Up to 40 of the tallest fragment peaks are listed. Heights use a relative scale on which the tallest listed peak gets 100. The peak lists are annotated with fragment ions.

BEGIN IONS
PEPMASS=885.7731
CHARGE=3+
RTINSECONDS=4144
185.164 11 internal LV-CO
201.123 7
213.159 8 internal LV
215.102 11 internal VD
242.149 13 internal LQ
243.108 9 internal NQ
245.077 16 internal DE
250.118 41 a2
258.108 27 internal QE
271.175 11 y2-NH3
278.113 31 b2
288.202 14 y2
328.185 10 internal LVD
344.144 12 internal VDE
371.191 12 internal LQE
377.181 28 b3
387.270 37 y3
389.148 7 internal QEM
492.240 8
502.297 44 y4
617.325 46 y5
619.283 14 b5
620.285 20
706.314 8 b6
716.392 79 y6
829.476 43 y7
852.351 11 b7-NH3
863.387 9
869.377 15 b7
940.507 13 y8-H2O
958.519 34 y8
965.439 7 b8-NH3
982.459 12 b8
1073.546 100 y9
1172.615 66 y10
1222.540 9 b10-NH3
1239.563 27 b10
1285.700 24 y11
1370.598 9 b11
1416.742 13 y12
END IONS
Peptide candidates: {"NYVNQSYLQEMLVDEIVDDVLR": "confident"}
Mods: none; Matched intensity: 95%; Bond coverage: 17 of 21; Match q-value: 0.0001; Protein match: Trigger factor (tig, B5Y8Q5); Protein positions: 54-75; Species: Coprothermobacter proteolyticus

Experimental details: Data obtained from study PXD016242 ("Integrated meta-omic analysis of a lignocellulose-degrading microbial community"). Sample details: organism: SEM1b microbial consortium (Ruminiclostridium thermocellum, Coprothermobacter proteolyticus, Methanothermobacter thermautotrophicus and others); material: cells from culture; medium: spruce cellulose medium; time: 18 h. Protease for the digest: trypsin. These are HCD spectra acquired on Q Exactive.